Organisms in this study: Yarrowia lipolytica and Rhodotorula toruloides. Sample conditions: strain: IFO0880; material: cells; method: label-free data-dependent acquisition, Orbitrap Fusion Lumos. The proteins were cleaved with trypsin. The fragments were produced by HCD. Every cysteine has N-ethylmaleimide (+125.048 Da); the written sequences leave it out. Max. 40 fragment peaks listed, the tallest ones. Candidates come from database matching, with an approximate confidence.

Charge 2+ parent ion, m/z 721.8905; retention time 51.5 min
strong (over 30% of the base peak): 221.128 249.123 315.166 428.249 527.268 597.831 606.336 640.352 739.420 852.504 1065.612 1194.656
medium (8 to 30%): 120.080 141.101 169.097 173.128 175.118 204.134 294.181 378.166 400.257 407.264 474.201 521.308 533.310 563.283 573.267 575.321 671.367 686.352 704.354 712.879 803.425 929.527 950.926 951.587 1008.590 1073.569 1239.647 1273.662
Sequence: TFEGGVLVITHNR
Chance of being right: 0.99
Elemental formula: C64H103N19O19; Matched intensity: 66%; Backbone bonds with an ion: 9 of 12; Neutral mass: 1441.766 Da
Peaks accounted for: y7 = 852.504, a2 = 221.128, y11 = 1194.656, y10 = 1065.612, y5 = 640.352, y6 = 739.420, y4 = 527.268, b2 = 249.123, y11++ = 597.831, y9 = 1008.590, b7 = 704.354, y12++ = 671.367, b7-H2O = 686.352, y1 = 175.118, b6-H2O = 573.267, p-H2O++ = 712.879, y10++ = 533.310, b3 = 378.166, b5-H2O = 474.201, b8 = 803.425, F immonium = 120.080